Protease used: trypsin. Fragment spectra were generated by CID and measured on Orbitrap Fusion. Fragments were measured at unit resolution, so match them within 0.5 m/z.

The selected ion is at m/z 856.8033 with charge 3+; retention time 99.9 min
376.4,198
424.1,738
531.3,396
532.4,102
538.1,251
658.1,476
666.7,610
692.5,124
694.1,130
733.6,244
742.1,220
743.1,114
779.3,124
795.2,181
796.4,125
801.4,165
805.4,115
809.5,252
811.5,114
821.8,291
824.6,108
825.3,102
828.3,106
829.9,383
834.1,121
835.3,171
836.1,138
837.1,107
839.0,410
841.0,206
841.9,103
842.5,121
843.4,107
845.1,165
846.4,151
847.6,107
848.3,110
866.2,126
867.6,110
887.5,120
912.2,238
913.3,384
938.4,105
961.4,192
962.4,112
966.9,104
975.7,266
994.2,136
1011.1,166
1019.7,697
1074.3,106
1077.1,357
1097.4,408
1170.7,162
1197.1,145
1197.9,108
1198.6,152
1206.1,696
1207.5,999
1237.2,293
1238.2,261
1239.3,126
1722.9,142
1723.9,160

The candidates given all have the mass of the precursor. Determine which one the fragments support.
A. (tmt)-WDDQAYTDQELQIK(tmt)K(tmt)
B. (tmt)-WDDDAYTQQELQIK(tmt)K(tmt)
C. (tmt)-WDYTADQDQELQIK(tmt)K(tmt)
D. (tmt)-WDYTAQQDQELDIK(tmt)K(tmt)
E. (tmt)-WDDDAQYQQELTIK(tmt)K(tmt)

Answer: D
b and y ions matched in the spectrum: 12 for A, 10 for B, 14 for C, 20 for D and 11 for E.

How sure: almost certain, 99%
Peaks accounted for:
y1: 376.4
y3++: 424.1
b2: 531.3
b2 isotope: 532.4
y5++: 538.1
y7++: 666.7
b3: 694.1
y2: 733.6
b4: 795.2
y3: 846.4
b5-H2O: 848.3
b5: 866.2
y11++: 887.5
y12++: 938.4
y4: 961.4
y4 isotope: 962.4
y13++: 1019.7
y14++: 1077.1
b14++: 1097.4
b12: 1722.9
b12 isotope: 1723.9